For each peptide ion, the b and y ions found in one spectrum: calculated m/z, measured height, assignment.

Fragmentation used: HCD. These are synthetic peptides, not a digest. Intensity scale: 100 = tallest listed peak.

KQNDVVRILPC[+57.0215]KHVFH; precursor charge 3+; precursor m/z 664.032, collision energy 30
156.077 (100.0) y1
257.161 (4.0) b2
303.145 (27.0) y2
402.214 (6.0) y3
420.738 (5.0) b7^2
462.729 (6.0) y7^2
486.231 (3.0) b4
533.822 (7.0) b9^2
539.273 (7.0) y4
726.411 (6.0) b12^2
752.932 (4.0) y12^2
844.475 (18.0) b14^2
867.467 (34.0) y14^2
918.009 (21.0) b15^2
924.451 (12.0) y7
931.496 (31.0) y15^2
1066.637 (6.0) b9

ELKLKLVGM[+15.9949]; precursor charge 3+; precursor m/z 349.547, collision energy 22
166.053 (100.0) y1
223.075 (100.0) y2
371.229 (25.0) b3
441.295 (50.0) b8^2

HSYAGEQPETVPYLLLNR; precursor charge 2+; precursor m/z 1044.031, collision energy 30
175.119 (6.0) y1
225.098 (52.0) b2
289.162 (6.0) y2
388.162 (23.0) b3
402.246 (10.0) y3
459.199 (23.0) b4
515.330 (8.0) y4
516.220 (8.0) b5
645.263 (26.0) b6
773.321 (69.0) b7
888.530 (72.0) y7
987.599 (11.0) y8
999.417 (3.0) b9
1088.646 (13.0) y9
1100.464 (6.0) b10
1199.533 (22.0) b11
1217.689 (3.0) y10
1314.742 (100.0) y11
1442.800 (18.0) y12
1571.843 (6.0) y13
1628.864 (14.0) y14
1862.965 (6.0) y16

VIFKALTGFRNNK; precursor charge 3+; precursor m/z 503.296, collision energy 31
131.081 (3.0) y2^2
147.113 (19.0) y1
213.160 (21.0) b2
261.156 (3.0) y2
375.199 (2.0) y3
418.722 (4.0) y7^2
488.323 (3.0) b4
510.783 (30.0) y9^2
531.300 (2.0) y4
574.830 (36.0) y10^2
648.365 (100.0) y11^2
678.368 (3.0) y5
681.388 (3.0) b12^2
704.907 (15.0) y12^2
735.390 (8.0) y6
836.437 (11.0) y7
949.521 (6.0) y8
1020.559 (15.0) y9

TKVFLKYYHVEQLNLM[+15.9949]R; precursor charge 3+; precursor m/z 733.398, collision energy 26
175.119 (5.9) y1
230.150 (70.6) b2
329.218 (47.1) b3
476.287 (11.8) b4
549.281 (17.7) y4
578.301 (11.8) y9^2
589.371 (11.8) b5
590.829 (29.4) b9^2
640.364 (35.3) b10^2
659.832 (5.9) y10^2
662.365 (11.8) y5
704.885 (17.7) b11^2
741.364 (17.7) y11^2
768.914 (11.8) b12^2
790.424 (17.7) y6
805.411 (35.3) y12^2
825.456 (11.8) b13^2
861.953 (29.4) y13^2
919.467 (47.1) y7
935.488 (76.5) y14^2
985.022 (100.0) y15^2
1018.535 (17.7) y8

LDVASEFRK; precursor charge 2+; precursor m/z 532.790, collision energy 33
147.113 (11.0) y1
229.118 (53.0) b2
303.214 (2.0) y2
328.187 (19.0) b3
333.682 (6.0) y5^2
369.201 (12.0) y6^2
399.224 (3.0) b4
418.735 (26.0) y7^2
450.282 (18.0) y3
476.248 (17.0) y8^2
579.325 (14.0) y4
666.357 (75.0) y5
737.394 (100.0) y6
836.462 (45.0) y7
918.468 (2.0) b8
951.489 (38.0) y8

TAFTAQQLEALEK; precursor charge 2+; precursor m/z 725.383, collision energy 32
147.113 (15.0) y1
173.092 (86.0) b2
276.155 (23.0) y2
320.160 (35.0) b3
389.239 (25.0) y3
421.208 (13.0) b4
460.277 (48.0) y4
479.764 (4.0) y8^2
492.245 (2.0) b5
589.319 (38.0) y5
620.304 (3.0) b6
639.340 (3.0) y11^2
702.403 (50.0) y6
830.462 (52.0) y7
958.520 (56.0) y8
1029.557 (100.0) y9
1130.605 (87.0) y10
1277.674 (32.0) y11

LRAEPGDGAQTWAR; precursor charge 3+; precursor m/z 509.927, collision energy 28
175.119 (14.0) y1
216.621 (1.0) y3^2
246.156 (19.0) y2
267.145 (6.0) y4^2
270.192 (3.0) b2
284.166 (5.0) b5^2
312.677 (8.0) b6^2
331.174 (10.0) y5^2
341.230 (2.0) b3
366.693 (2.0) y6^2
370.190 (15.0) b7^2
398.701 (41.0) b8^2
432.235 (44.0) y3
434.220 (29.0) b9^2
470.272 (50.0) b4
498.249 (19.0) b10^2
529.754 (6.0) y10^2
533.283 (100.0) y4
548.773 (7.0) b11^2
567.325 (1.0) b5
624.346 (17.0) b6
661.342 (87.0) y5
732.379 (9.0) y6
739.373 (33.0) b7
789.400 (13.0) y7
796.395 (71.0) b8
867.432 (33.0) b9
904.427 (4.0) y8
961.449 (3.0) y9
995.490 (7.0) b10
1096.538 (2.0) b11

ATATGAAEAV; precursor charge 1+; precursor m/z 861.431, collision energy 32
118.086 (8.5) y1
173.092 (36.2) b2
189.123 (21.3) y2
244.129 (17.0) b3
318.166 (8.5) y3
345.177 (23.4) b4
389.203 (8.5) y4
402.198 (46.8) b5
473.235 (100.0) b6
517.262 (8.5) y6
544.273 (63.8) b7
618.309 (10.6) y7
673.315 (53.2) b8
744.352 (21.3) b9

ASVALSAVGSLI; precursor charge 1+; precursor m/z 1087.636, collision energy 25
258.145 (13.1) b3
329.182 (36.4) b4
442.266 (44.4) b5
488.308 (34.4) y5
529.298 (32.3) b6
559.345 (31.3) y6
600.335 (100.0) b7
646.377 (30.3) y7
699.404 (98.0) b8
756.425 (40.4) b9
759.461 (60.6) y8
830.498 (29.3) y9
843.457 (39.4) b10
956.541 (39.4) b11

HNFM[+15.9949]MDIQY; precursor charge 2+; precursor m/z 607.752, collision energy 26
182.081 (32.0) y1
252.109 (3.0) b2
273.610 (3.0) b4^2
310.140 (21.0) y2
339.130 (4.0) b5^2
396.644 (42.0) b6^2
399.178 (4.0) b3
423.224 (2.0) y3
453.186 (9.0) b7^2
517.215 (1.0) b8^2
546.213 (18.0) b4
677.253 (14.0) b5
792.280 (100.0) b6
905.364 (65.0) b7
1033.423 (32.0) b8

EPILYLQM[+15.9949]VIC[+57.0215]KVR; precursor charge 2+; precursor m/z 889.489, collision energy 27
175.119 (16.1) y1
227.103 (3.7) b2
274.187 (7.4) y2
340.187 (9.9) b3
402.282 (4.9) y3
453.271 (16.1) b4
562.313 (17.3) y4
581.825 (4.9) y9^2
616.334 (18.5) b5
663.357 (12.3) y10^2
675.397 (13.6) y5
719.899 (21.0) y11^2
729.418 (9.9) b6
774.465 (11.1) y6
776.441 (7.4) y12^2
824.967 (12.3) y13^2
857.477 (100.0) b7
921.501 (13.6) y7
1004.512 (4.9) b8
1049.559 (30.9) y8
1103.581 (3.7) b9
1162.644 (30.9) y9
1216.665 (3.7) b10
1325.707 (27.1) y10
1376.695 (3.7) b11
1438.791 (11.1) y11
1551.875 (3.7) y12

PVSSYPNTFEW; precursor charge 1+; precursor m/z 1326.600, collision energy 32
197.128 (37.0) b2
205.097 (6.0) y1
284.160 (46.0) b3
334.140 (10.0) y2
371.193 (37.0) b4
481.208 (7.0) y3
534.256 (24.0) b5
582.256 (7.0) y4
631.309 (5.0) b6
696.299 (3.0) y5
745.352 (5.0) b7
793.352 (100.0) y6
846.399 (4.0) b8
956.415 (12.0) y7
993.468 (3.0) b9
1122.510 (4.0) b10